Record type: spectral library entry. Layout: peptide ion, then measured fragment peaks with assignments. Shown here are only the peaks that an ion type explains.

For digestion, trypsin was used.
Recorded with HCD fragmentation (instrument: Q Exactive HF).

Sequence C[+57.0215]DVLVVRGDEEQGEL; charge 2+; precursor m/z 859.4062
133.0426 7 a1
159.0762 8 int. GE-CO
187.0707 22 int. GE
243.1348 19 y2-H2O
276.0639 55 b2
347.1401 24 a3
375.1327 100 b3
428.2165 15 y4-H2O
488.2186 24 b4
587.2870 12 b5
842.4606 13 b7
1032.4598 16 y9
1131.5272 37 y10
1143.5490 12 b10
1212.5840 18 y11-H2O
1230.5962 37 y11
1272.5914 47 b11
1343.6754 32 y12
1400.6544 23 b12
1442.7516 9 y13
1457.6576 25 b13
Reliability: 99%

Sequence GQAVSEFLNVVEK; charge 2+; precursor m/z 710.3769
120.0804 9 imm. F
129.1019 9 y1-H2O
147.1125 10 y1
169.0605 35 b2-NH3
186.0872 100 b2
217.0818 7 int. SE
257.1241 83 b3
258.1461 12 y2-H2O
276.1565 9 y2
375.2224 29 y3
474.2959 10 y4
588.3339 23 y5
848.4874 34 y7
977.5219 20 y8
1064.5599 71 y9
1163.6299 30 y10
1234.6669 11 y11
Reliability: 99%

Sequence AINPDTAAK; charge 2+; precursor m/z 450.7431
129.1023 11 y1-H2O
130.0858 9 y1-NH3
147.1124 12 y1
157.1335 100 a2
185.1288 29 b2
201.1232 6 y2-NH3
212.1027 11 int. NP
213.0862 7 int. PD
218.1505 9 y2
228.1350 6 int. IN
289.1866 10 y3
299.1707 6 b3
301.6597 11 y6 2+
314.1339 9 int. PDT
327.1304 5 int. NPD
390.2361 15 y4
456.2076 9 int. PDTAA
602.3128 45 y6
699.3345 9 y7-NH3
716.3561 42 y7
Reliability: 99%

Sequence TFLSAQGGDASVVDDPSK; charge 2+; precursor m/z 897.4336
221.1281 100 a2
249.1227 88 b2
313.1886 12 y3-H2O
331.1986 62 y3
362.2081 18 b3
446.2213 15 y4
449.2405 16 b4
561.2515 21 y5
660.3218 32 y6
846.4191 24 y8
917.4608 19 y9
1032.4771 12 y10
1089.5060 26 y11
1146.5293 89 y12
1257.5623 28 y13-NH3
1274.5845 21 y13
1345.6204 32 y14
1432.6405 29 y15
Reliability: 99%

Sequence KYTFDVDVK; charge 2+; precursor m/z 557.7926
120.0808 15 imm. F
129.1024 100 y1-H2O
130.0859 22 y1-NH3
136.0756 16 imm. Y
147.1129 41 y1
246.1807 47 y2
292.1637 7 b2
330.1289 11 int. DVD
361.2098 12 y3
364.1515 10 int. TFD
393.2172 10 b3
460.2787 13 y4
477.2010 10 int. FDVD
575.3121 10 y5
655.3087 9 b5
823.4213 27 y7
869.4125 18 b7
986.4938 22 y8
Reliability: 99%